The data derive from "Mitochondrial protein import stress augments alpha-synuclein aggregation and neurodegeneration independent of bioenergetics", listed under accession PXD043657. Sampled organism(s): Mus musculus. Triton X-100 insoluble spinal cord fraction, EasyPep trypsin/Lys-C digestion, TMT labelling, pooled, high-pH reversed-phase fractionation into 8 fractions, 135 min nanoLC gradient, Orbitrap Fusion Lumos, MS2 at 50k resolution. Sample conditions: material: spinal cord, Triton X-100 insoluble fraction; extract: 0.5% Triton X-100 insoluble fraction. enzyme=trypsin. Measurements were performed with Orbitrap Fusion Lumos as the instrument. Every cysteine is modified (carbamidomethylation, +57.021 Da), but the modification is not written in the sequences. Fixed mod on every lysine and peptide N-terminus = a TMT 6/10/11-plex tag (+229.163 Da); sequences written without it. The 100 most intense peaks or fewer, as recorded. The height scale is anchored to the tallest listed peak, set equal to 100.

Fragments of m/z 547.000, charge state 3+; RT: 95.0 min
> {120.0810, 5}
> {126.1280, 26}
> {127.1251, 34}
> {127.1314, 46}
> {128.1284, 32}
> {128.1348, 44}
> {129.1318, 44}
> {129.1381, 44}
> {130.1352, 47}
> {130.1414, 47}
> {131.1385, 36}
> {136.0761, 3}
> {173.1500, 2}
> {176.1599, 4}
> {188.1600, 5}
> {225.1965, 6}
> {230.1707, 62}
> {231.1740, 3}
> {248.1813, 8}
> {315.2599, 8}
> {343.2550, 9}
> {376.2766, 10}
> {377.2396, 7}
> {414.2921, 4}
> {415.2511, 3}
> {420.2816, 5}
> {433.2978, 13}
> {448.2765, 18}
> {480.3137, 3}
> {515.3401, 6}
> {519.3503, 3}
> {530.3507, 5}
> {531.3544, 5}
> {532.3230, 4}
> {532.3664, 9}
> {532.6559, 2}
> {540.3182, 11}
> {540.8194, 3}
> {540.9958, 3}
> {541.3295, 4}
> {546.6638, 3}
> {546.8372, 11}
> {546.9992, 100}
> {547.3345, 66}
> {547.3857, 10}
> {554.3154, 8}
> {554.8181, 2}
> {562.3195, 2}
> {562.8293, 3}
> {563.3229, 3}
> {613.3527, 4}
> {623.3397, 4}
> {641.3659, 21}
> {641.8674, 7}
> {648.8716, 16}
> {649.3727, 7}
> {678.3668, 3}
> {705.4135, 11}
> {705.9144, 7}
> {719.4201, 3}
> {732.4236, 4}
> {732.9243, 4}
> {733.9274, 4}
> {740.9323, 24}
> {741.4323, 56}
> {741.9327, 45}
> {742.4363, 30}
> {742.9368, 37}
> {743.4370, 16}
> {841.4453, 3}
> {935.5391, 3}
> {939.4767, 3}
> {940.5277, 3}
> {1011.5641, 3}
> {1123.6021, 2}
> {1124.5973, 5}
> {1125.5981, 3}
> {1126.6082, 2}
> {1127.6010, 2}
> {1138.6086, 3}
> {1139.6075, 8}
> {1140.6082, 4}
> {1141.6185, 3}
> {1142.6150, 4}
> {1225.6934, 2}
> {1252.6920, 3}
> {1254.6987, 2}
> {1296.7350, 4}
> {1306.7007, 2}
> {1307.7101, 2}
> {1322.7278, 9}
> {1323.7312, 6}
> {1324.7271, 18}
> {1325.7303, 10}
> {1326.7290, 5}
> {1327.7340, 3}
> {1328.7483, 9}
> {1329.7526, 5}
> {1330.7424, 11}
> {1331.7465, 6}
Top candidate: IATLASGLEVGK with a sodium ion in place of a proton (+21.982 Da); the site is not settled
Certainty: probable, 90%
Organism: Mus musculus
Observed mass: 1637.978 Da
Fragment assignments:
* 376.2766 = y1
* 433.2978 = y2
* 532.3664 = y3
* 940.5277 = y7
* 1011.5641 = y8
* 562.8293 = y9++
* 1225.6934 = y10
* 613.3527 = y10++
* 1296.7350 = y11
* 648.8716 = y11++
* 343.2550 = b1
* 414.2921 = b2
* 515.3401 = b3
* 554.3154 = y9-NH3++
* 315.2599 = a1
* 540.9958 = parent-H2O+++
* 546.9992 = parent+++
* 230.1707 = tag ion
* 126.1280 = reporter
* 127.1251 = reporter
* 127.1314 = reporter
* 128.1284 = reporter
* 128.1348 = reporter
* 129.1318 = reporter
* 129.1381 = reporter
* 130.1352 = reporter
* 130.1414 = reporter
* 131.1385 = reporter
* 231.1740 = tag ion isotope
* 541.3295 = parent-H2O+++ isotope
* 547.3345 = parent+++ isotope
* 554.8181 = y9-NH3++ isotope
* 649.3727 = y11++ isotope